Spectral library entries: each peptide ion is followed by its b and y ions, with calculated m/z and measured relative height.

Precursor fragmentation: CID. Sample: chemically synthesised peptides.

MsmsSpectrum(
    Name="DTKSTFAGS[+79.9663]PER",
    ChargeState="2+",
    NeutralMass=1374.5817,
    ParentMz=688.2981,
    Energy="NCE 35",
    mz_array=[304.16,345.18,401.21,432.21,472.70,488.19,516.21,533.26,568.21,580.26,625.23,630.78,680.33,696.27,751.36,808.38,843.34,944.39,1031.42,1072.43,1201.48],
    intensity_array=[4,4,29,7,2,1,2,3,3,15,10,100,18,4,6,3,8,8,21,2,2],
    annotation=["y2","b3","y3","b4","y8 2+","b9 2+","y9 2+","b5","y4","y10 2+","y5","y11 2+","b6","y6","b7","b8","y7","y8","y9","b10","b11"]
)

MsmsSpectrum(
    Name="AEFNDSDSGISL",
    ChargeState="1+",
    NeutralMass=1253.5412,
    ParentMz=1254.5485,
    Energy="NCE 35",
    mz_array=[577.23,664.26,678.33,779.28,793.36,866.32,907.40,923.34,1036.42,1054.47,1123.45,1183.51],
    intensity_array=[6,3,4,13,2,9,4,17,100,10,32,2],
    annotation=["b5","b6","y7","b7","y8","b8","y9","b9","b10","y10","b11","y11"]
)

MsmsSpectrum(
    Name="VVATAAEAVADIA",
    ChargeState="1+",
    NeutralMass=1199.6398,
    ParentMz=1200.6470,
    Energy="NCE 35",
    mz_array=[713.38,812.45,883.49,998.52,1111.60],
    intensity_array=[6,14,10,31,100],
    annotation=["b8","b9","b10","b11","b12"]
)

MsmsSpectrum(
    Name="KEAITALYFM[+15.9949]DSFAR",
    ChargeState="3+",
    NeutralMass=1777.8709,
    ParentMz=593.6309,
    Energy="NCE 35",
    mz_array=[175.12,246.16,258.14,298.15,329.18,364.22,371.66,393.22,442.27,445.20,445.75,480.26,519.29,526.73,543.31,583.27,614.35,618.79,650.32,669.31,693.83,725.86,727.43,742.32,761.37,767.37,802.89,825.90,889.39,890.50,1037.57,1052.45],
    intensity_array=[4,11,2,2,2,10,12,25,24,76,64,48,18,96,11,25,38,12,21,17,16,4,100,65,3,11,11,5,68,97,9,19],
    annotation=["y1","y2","b2","y5 2+","b3","b7 2+","y6 2+","y3","b4","y7 2+","b8 2+","y4","b9 2+","y8 2+","b5","y9 2+","b6","y10 2+","b11 2+","y11 2+","b12 2+","y12 2+","b7","y6","y13 2+","b13 2+","b14 2+","y14 2+","y7","b8","b9","y8"]
)

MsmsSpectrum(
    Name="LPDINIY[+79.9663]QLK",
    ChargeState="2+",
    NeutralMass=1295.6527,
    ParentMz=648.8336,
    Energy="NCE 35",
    mz_array=[211.14,260.20,326.17,388.26,439.26,543.77,553.30,592.29,631.29,666.38,744.37,858.41,909.41,971.50,1037.47,1086.52,1150.55,1183.58],
    intensity_array=[1,1,13,1,5,2,7,100,26,4,14,40,2,13,6,18,5,4],
    annotation=["b2","y2","b3","y3","b4","y8 2+","b5","y9 2+","y4","b6","y5","y6","b7","y7","b8","y8","b9","y9"]
)

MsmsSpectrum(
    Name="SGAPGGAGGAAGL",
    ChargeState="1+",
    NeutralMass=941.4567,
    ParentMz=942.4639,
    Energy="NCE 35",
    mz_array=[445.24,498.23,516.28,555.25,573.30,612.27,683.31,727.37,754.35,798.41,811.37],
    intensity_array=[1,4,2,1,2,2,13,100,28,9,12],
    annotation=["y6","b7","y7","b8","y8","b9","b10","y10","b11","y11","b12"]
)